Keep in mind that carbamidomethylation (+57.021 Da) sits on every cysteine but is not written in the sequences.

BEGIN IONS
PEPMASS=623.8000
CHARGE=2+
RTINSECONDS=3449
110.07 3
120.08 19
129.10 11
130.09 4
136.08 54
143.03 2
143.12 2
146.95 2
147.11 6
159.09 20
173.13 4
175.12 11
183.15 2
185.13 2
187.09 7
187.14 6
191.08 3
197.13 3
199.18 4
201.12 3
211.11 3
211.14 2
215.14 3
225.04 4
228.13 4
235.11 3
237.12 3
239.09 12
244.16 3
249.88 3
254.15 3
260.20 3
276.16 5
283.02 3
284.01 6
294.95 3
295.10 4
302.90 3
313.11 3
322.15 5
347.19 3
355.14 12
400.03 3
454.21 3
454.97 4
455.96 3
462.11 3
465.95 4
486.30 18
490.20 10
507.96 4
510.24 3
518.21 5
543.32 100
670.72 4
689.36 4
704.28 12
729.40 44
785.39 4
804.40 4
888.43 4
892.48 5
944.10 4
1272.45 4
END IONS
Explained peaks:
136.08	imm Y
159.09	imm W
175.12	y1
183.15	internal-PI-CO
187.14	internal-IT-CO
197.13	internal-IT-H2O
211.14	internal-PI
215.14	internal-IT
276.16	y2
355.14	b3
486.30	y4
490.20	a4
518.21	b4
543.32	y5
704.28	b5
729.40	y6
892.48	y7
Ranking:
1. [-17.0265]-QGWYWGPITR | very strong, 99%
Theoretical neutral mass: 1245.5931 Da | Error: -6.1 ppm | Matched intensity: 62% | Neutral mass: 1245.585 Da | Stretches of unproven order: Q1-W3, P7-I8

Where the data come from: Species: Homo sapiens. The protease used was trypsin. Ions fragmented via HCD.